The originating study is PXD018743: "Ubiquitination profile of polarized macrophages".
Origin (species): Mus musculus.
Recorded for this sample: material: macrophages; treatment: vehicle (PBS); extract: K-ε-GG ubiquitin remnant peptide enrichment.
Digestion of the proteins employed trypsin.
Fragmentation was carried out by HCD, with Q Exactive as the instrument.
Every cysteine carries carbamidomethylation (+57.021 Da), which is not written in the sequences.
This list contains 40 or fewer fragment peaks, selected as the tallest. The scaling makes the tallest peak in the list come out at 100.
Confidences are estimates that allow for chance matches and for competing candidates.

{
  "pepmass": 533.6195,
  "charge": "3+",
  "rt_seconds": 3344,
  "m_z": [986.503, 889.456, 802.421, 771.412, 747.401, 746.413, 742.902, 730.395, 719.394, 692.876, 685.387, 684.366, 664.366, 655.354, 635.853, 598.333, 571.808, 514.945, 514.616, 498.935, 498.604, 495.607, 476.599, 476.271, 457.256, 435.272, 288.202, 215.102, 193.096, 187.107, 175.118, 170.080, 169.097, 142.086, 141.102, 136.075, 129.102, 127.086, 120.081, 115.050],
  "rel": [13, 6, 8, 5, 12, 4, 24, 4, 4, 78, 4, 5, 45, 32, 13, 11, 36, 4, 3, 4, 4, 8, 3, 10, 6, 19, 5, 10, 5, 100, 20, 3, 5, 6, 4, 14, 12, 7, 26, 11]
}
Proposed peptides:
- DVK(gg)RPSFGYFIR - 99%
Molecular formula: C74H111N21O19; Calculated monoisotopic mass: 1597.8365 Da; Mass error: +0.1 ppm; Bonds covered: 10 of 11; Protein: Centrosomal protein 192 (Cep192, E9Q4Y4); Organism: Mus musculus; Measured neutral mass: 1597.837 Da; Order taken from the database: D1-V2
Explained peaks:
187.107	a2
692.876	y10^2
571.808	y9^2
655.354	y5
120.081	imm. F
175.118	y1
435.272	y3
136.075	imm. Y
986.503	y8
598.333	y4
215.102	b2
802.421	y6
889.456	y7
288.202	y2
684.366	y10-NH3^2